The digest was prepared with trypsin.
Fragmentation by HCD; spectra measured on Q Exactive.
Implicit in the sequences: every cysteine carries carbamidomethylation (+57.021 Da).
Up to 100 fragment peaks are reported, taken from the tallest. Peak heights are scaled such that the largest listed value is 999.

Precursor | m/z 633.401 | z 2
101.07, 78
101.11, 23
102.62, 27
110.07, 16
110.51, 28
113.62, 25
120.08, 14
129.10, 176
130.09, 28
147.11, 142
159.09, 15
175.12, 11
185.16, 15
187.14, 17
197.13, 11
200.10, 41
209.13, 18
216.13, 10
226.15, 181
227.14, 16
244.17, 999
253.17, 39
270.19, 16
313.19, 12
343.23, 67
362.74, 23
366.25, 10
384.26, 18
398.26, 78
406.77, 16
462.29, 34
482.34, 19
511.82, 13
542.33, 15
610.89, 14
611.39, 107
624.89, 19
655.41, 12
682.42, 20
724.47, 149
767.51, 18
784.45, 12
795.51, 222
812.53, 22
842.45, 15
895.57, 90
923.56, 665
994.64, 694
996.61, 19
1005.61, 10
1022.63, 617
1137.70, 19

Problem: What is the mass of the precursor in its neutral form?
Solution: First m/z − 1.00728, then × 2: 1264.787 Da.

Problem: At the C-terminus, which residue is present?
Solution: That is lysine (K).

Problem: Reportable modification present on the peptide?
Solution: No, none.

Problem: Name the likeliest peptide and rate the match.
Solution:
- LRLVEIAQVPK | very high

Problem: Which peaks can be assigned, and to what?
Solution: 101.07 is immonium Q, 101.11 is immonium K, 129.10 is y1-H2O+, 130.09 is y1-NH3+, 147.11 is y1+, 197.13 is internal VP, 200.10 is internal AQ, 226.15 is y2-H2O+, 227.14 is y2-NH3+, 244.17 is y2+, 253.17 is b2-NH3+, 270.19 is b2+, 313.19 is internal IAQ, 343.23 is y3+, 362.74 is b6++, 366.25 is b3-NH3+, 398.26 is b7++, 462.29 is b8++, 482.34 is b4+, 511.82 is b9++, 542.33 is y5+, 611.39 is b5+, 624.89 is p-NH3++, 655.41 is y6+, 724.47 is b6+, 767.51 is a7+, 784.45 is y7+, 795.51 is b7+, 895.57 is a8+, 923.56 is b8+, 994.64 is a9+, 996.61 is y9+, 1005.61 is b9-NH3+, 1022.63 is b9+

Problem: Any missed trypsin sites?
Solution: The sequence shows 1: after R2.

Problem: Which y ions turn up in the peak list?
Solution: y1, y2, y3, y5, y6, y7 and y9.

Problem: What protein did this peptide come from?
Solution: UTP--glucose-1-phosphate uridylyltransferase (UGP2, Q16851), residues 302 to 312.